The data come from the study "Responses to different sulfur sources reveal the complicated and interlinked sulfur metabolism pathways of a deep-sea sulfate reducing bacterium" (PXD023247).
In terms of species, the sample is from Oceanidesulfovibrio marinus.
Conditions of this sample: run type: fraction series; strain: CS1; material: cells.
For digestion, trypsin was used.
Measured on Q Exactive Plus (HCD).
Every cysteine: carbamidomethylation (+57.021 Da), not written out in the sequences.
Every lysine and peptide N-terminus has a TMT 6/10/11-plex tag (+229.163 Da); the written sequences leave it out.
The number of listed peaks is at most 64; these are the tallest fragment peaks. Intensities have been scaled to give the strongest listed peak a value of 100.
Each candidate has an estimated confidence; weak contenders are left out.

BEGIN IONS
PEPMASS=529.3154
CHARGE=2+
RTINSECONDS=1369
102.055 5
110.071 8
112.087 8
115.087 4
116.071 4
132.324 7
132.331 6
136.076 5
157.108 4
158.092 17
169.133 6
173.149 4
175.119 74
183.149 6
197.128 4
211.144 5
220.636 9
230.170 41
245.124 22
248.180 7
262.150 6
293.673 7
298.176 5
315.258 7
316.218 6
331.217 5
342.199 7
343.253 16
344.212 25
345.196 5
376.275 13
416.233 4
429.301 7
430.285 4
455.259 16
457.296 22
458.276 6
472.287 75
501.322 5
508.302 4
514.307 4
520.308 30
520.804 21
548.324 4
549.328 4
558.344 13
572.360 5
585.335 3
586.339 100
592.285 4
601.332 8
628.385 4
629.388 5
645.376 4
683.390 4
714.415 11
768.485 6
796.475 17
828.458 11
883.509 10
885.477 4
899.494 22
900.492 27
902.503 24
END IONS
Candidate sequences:
1. NLEPLSR | near certain
Modifications: only the fixed ones | Molecular formula: C43[13C]4H81N12[15N]O14 | Precursor mass error: +3.0 ppm | Share of listed intensity explained: 68% | Bond coverage: 6 of 6 | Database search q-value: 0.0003
Fragment matches: y1+ 175.119; y2+ 262.150; y4+ 472.287; y5+ 601.332; y6+ 714.415; b1+ 344.212; b2+ 457.296; b3+ 586.339; b4+ 683.390; b5+ 796.475; b6+ 883.509; y1-H2O+ 157.108; y1-NH3+ 158.092; y2-NH3+ 245.124; y4-NH3+ 455.259; a1+ 316.218; a2+ 429.301; a3+ 558.344; a5+ 768.485; precursor-H2O++ 520.308; precursor-NH3++ 520.804; int(PL-CO) 183.149; int(PL) 211.144; int(PLS) 298.176; imm(E) 102.055; imm(R-NH3) 112.087; cleaved tag 230.170